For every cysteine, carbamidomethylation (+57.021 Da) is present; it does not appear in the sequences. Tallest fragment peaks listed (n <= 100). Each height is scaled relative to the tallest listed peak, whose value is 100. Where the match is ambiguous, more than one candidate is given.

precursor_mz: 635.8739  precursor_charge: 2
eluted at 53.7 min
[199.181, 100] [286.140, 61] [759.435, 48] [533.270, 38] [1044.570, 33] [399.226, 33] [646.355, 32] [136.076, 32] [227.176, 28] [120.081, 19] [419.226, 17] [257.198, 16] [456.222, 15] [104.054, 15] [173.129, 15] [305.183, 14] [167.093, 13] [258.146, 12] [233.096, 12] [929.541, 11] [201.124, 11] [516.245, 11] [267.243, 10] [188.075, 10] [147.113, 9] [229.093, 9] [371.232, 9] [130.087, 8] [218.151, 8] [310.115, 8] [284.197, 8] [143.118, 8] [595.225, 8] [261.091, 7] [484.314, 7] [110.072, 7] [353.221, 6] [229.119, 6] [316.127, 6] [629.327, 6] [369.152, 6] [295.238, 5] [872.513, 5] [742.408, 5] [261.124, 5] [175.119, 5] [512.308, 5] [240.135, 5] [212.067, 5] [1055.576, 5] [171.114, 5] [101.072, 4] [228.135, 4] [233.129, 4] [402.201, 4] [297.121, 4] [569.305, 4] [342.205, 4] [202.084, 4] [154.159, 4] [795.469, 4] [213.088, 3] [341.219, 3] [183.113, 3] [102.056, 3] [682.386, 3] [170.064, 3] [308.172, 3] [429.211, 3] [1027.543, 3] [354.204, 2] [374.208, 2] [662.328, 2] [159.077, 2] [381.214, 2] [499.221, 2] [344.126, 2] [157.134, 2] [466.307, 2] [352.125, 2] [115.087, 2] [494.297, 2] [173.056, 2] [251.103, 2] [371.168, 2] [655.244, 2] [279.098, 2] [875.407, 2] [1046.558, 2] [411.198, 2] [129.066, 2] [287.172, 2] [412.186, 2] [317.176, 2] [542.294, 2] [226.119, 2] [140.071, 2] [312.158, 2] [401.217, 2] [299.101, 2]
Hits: {"LLDGILINNSAK": "very high"}
PTMs: none
Elemental formula: C56H99N15O18
Theoretical neutral mass: 1269.7293 Da
Precursor error: +3.1 ppm
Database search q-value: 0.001
Protein match: Lipoprotein (HMPREF9195_01319, A0AA87NMA6)
Residues: 157-168
Precursor neutral mass: 1269.733 Da
Marked peaks:
147.113,y1 +K
218.151,y2 +A
305.183,y3 +S
419.226,y4 +N
533.270,y5 +N
646.355,y6 +I
759.435,y7 +L
872.513,y8 +I
929.541,y9 +G
1044.570,y10 +D
227.176,b2 +LL
342.205,b3 +D
399.226,b4 +G
512.308,b5 +I
130.087,y1-NH3
201.124,y2-NH3
287.172,y3-H2O
401.217,y4-H2O
402.201,y4-NH3
516.245,y5-NH3
629.327,y6-NH3
742.408,y7-NH3
1027.543,y10-NH3
381.214,b4-H2O
494.297,b5-H2O
199.181,a2
371.232,a4
484.314,a5
143.118,int(GI-CO)
159.077,int(SA)
171.114,int(GI)
173.056,int(DG)
202.084,int(NS)
228.135,int(IN)
229.093,int(NN)
229.119,int(LD)
284.197,int(GIL)
286.140,int(LDG)
316.127,int(NNS)
341.219,int(LIN)
429.211,int(INNS)

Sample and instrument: Experimental condition: material: cell pellet. Digestion of the proteins employed trypsin. The instrument used was Q Exactive.